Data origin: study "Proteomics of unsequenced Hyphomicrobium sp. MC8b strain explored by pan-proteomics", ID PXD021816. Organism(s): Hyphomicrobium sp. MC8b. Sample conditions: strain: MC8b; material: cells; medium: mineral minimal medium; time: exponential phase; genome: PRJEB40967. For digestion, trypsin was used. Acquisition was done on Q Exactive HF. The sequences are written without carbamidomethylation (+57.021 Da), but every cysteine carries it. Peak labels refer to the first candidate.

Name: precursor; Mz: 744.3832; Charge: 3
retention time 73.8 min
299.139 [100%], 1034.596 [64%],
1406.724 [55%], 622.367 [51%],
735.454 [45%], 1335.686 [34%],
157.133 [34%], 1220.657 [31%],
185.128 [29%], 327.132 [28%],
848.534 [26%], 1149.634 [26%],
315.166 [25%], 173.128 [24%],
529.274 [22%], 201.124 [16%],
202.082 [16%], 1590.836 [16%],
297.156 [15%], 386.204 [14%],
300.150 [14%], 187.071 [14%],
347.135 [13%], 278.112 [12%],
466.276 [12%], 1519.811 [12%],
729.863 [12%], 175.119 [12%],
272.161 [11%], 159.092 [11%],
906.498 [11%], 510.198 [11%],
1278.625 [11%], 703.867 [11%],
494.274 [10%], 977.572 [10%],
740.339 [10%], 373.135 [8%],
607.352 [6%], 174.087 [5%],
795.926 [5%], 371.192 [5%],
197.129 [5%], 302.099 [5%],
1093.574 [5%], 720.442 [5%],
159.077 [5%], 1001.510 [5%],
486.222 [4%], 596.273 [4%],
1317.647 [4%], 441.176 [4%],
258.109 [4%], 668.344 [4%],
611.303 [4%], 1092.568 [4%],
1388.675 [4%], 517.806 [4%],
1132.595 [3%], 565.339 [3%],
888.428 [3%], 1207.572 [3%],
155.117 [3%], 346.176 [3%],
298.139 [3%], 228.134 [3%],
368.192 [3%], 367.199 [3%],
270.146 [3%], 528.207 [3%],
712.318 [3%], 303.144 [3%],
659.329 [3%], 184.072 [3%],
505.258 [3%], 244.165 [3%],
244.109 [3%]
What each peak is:
| m/z | ion |
|---|---|
| 157.133 | internal IA-28 |
| 159.077 | internal AD-28 |
| 173.128 | internal SI-28 |
| 174.087 | internal NS-28 |
| 184.072 | internal NS-18 |
| 185.128 | internal IA |
| 187.071 | internal AD |
| 201.124 | internal SI |
| 202.082 | internal NS |
| 258.109 | internal ADA |
| 272.161 | internal SIA |
| 278.112 | internal YN |
| 297.156 | internal NSI-18 |
| 299.139 | a2 |
| 302.099 | internal DAD |
| 315.166 | internal NSI |
| 327.132 | b2 |
| 371.192 | internal AIAD |
| 373.135 | internal ADAD |
| 386.204 | internal NSIA |
| 441.176 | b3 |
| 466.276 | y3 |
| 510.198 | b4-18 |
| 517.806 | y9^2+ |
| 528.207 | b4 |
| 565.339 | y4 |
| 622.367 | y5 |
| 668.344 | y12^2+ |
| 703.867 | y13^2+ |
| 712.318 | b6 |
| 735.454 | y6 |
| 795.926 | y15^2+ |
| 848.534 | y7 |
| 977.572 | y8 |
| 1034.596 | y9 |
| 1132.595 | y10-17 |
| 1149.634 | y10 |
| 1220.657 | y11 |
| 1335.686 | y12 |
| 1406.724 | y13 |
| 1519.811 | y14 |
| 1590.836 | y15 |
Matches: {"YYNSIAIADADGEILGVYRK": "confident, 99%"}
Modifications: none
Theoretical neutral mass: 2230.1270 Da
Mass error: +0.3 ppm
Protein: N-carbamoylputrescine amidase (SAMN04488557_3332, A0A1I7NSX8)
Position in protein: 99-118
Order taken from the database: Y18-K20